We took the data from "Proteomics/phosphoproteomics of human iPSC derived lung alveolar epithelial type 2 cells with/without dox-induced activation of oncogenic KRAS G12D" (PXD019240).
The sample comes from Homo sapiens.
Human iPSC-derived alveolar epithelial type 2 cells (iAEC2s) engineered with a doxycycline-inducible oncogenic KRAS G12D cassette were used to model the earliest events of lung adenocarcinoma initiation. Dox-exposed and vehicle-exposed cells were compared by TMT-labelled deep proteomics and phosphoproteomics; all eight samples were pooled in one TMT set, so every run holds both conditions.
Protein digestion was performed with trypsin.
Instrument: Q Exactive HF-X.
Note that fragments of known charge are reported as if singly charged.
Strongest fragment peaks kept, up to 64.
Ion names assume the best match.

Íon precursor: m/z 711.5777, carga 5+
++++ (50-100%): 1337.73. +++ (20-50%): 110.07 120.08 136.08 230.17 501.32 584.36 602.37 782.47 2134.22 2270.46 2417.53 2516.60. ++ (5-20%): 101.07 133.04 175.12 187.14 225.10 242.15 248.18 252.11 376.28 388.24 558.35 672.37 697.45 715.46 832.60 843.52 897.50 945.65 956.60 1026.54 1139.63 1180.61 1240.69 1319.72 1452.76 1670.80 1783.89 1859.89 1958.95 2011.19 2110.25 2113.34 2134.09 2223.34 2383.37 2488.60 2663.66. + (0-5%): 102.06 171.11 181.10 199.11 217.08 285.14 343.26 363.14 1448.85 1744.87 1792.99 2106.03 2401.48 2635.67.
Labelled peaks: 101.07 [immonium Q], 102.06 [immonium E], 110.07 [immonium H], 120.08 [immonium F], 136.08 [immonium Y], 171.11 [PT-28 internal], 181.10 [PT-18 internal], 199.11 [PT internal], 230.17 [whole tag], 242.15 [IQ internal], 252.11 [NH internal], 285.14 [HF internal], 376.28 [y1], 388.24 [b2], 501.32 [b3], 584.36 [b4-18], 602.37 [b4], 697.45 [b5-18], 715.46 [b5], 782.47 [y4], 843.52 [b6], 897.50 [y5], 956.60 [b7], 1026.54 [y6], 1139.63 [y7], 1240.69 [y8], 1319.72 [y9-18], 1337.73 [y9], 1448.85 [b11], 1452.76 [y10], 1744.87 [y12], 1792.99 [b14-17], 1859.89 [y13], 1958.95 [y14], 2106.03 [y15]
Proposed peptide: (tmt)-SALTIQLIQNHFVDEYDPTIEDSYRK(tmt)
ID confidence: very strong, 99%
Modifications: a TMT 6/10/11-plex tag on the N-terminus and a TMT 6/10/11-plex tag on K26
Monoisotopic mass: 3552.8506 Da
Mass error: +0.4 ppm
Intensity explained: 64%
Measured neutral mass: 3552.852 Da
Order not shown by the fragments: S1-A2, I8-H11, E15-Y16, S23-R25